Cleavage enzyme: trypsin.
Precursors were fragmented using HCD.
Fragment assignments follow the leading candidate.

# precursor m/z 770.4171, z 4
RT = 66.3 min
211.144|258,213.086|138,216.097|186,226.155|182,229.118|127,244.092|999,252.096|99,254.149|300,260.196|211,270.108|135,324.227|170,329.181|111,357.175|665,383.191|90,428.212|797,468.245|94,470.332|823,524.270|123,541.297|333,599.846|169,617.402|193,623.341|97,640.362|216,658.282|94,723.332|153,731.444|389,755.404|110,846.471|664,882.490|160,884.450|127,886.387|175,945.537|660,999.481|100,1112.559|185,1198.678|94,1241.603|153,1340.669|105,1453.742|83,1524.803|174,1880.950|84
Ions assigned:
y(2) +LK 260.196
y(4) +PL 470.332
y(5) +F 617.402
y(6) +N 731.444
y(7) +D 846.471
y(8) +V 945.537
y(11) +PGV 1198.678
y(11)^2 599.846
b(2) +[Carbamidomethyl]-AD 244.092
b(3) +I 357.175
b(4) +A 428.212
b(5) +L 541.297
b(6) +V 640.362
b(8) +EL 882.490
b(16) 1880.950
a(2) 216.097
a(3) 329.181
int. PL 211.144
int. DP 213.086
int. DI 229.118
int. PGV 254.149
int. DPG 270.108
int. PLL 324.227
int. LDPG 383.191
int. PGVVD 468.245
Putative peptide: [Carbamidomethyl]-ADIALVELLYHVEELDPGVVDNFPLLK
Certainty: 70%
Measured neutral mass: 3077.639 Da